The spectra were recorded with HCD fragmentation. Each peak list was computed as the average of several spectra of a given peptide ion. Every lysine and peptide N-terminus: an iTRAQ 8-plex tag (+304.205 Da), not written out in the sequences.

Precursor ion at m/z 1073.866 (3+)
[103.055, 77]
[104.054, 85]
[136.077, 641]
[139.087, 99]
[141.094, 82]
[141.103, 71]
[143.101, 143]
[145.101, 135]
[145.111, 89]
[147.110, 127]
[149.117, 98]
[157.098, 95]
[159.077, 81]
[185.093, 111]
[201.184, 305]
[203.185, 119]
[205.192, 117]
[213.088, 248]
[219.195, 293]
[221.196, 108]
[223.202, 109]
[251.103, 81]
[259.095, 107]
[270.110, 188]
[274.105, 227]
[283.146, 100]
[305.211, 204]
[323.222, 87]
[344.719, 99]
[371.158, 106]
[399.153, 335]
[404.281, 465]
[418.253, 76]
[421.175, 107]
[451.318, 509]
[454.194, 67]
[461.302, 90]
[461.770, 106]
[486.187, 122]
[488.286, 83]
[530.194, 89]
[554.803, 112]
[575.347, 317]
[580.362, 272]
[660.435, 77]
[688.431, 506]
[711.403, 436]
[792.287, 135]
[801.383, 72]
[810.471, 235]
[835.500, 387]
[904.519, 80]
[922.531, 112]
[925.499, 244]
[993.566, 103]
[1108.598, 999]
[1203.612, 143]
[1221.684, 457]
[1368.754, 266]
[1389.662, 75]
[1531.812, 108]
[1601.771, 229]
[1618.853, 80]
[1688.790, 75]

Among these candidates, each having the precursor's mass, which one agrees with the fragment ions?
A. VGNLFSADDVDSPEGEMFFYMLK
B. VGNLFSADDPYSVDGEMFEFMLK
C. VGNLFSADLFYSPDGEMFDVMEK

The answer is C, VGNLFSADLFYSPDGEMFDVMEK.

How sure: 0.99
What each peak is:
451.318 → y1+
580.362 → y2+
711.403 → y3+
810.471 → y4+
925.499 → y5+
1203.612 → y7+
1389.662 → y9+
1601.771 → y11+
801.383 → y11++
1688.790 → y12+
404.281 → b1+
461.302 → b2+
575.347 → b3+
688.431 → b4+
835.500 → b5+
922.531 → b6+
993.566 → b7+
1108.598 → b8+
1221.684 → b9+
1368.754 → b10+
1531.812 → b11+
1618.853 → b12+
904.519 → b6-H2O+
660.435 → a4+
157.098 → SP-CO internal
159.077 → SA internal
185.093 → SP internal
213.088 → PD internal
251.103 → YS internal
270.110 → PDG internal
274.105 → SAD internal
399.153 → PDGE internal
421.175 → FSAD internal
530.194 → PDGEM internal
104.054 → immonium M
136.077 → immonium Y
305.211 → intact tag